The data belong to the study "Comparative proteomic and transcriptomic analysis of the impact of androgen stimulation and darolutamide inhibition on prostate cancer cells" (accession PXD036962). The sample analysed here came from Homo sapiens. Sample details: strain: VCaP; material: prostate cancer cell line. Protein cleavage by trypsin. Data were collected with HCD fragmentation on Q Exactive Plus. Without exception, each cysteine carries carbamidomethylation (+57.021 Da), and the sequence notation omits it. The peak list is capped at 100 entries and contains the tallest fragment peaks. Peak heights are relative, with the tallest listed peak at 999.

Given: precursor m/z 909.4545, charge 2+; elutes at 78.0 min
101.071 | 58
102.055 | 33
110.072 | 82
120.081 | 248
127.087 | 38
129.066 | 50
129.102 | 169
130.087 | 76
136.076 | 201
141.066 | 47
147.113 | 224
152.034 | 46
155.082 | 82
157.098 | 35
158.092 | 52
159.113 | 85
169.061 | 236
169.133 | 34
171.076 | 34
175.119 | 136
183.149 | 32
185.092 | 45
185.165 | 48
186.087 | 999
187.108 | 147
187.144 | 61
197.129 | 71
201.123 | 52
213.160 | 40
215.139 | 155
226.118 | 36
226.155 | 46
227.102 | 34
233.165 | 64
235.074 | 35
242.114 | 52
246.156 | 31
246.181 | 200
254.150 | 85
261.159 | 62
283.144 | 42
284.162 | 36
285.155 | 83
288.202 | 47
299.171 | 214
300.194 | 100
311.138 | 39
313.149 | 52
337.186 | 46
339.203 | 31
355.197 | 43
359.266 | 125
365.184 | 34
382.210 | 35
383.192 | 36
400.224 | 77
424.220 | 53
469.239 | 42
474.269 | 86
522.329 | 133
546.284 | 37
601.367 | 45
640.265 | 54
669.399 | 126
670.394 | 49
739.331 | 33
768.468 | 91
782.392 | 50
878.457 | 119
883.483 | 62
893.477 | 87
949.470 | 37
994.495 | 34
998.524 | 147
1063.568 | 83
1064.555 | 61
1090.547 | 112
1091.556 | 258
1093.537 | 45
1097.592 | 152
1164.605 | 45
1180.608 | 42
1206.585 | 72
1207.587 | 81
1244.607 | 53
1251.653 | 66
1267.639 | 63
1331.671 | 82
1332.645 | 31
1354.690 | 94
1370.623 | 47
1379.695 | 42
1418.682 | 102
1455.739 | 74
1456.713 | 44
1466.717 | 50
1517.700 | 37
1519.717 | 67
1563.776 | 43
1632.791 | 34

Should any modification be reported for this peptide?
Yes, oxidation on M7.

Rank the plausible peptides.
GQLTSSM[Oxidation]VDDVFYIVK
ID confidence: 99%
Alternatives: -

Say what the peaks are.
101.071: imm(Q)
120.081: imm(F)
129.102: y1-H2O
130.087: y1-NH3
136.076: imm(Y)
147.113: y1
158.092: a2
169.061: b2-NH3
185.165: int IV-CO
186.087: b2
187.144: int LT-CO
197.129: int LT-H2O
213.160: int IV
215.139: int LT
235.074: int SM[Oxidation]
246.181: y2
283.144: int FY-CO
299.171: b3
311.138: int FY
359.266: y3
382.210: b4-H2O
383.192: b4-NH3
400.224: b4
424.220: int FYI
469.239: b5-H2O
522.329: y4
669.399: y5
768.468: y6
883.483: y7
998.524: y8
1097.592: y9
1244.607: y10
1331.671: y11
1354.690: y12-CH4SO
1418.682: y12
1455.739: y13-CH4SO
1519.717: y13
1632.791: y14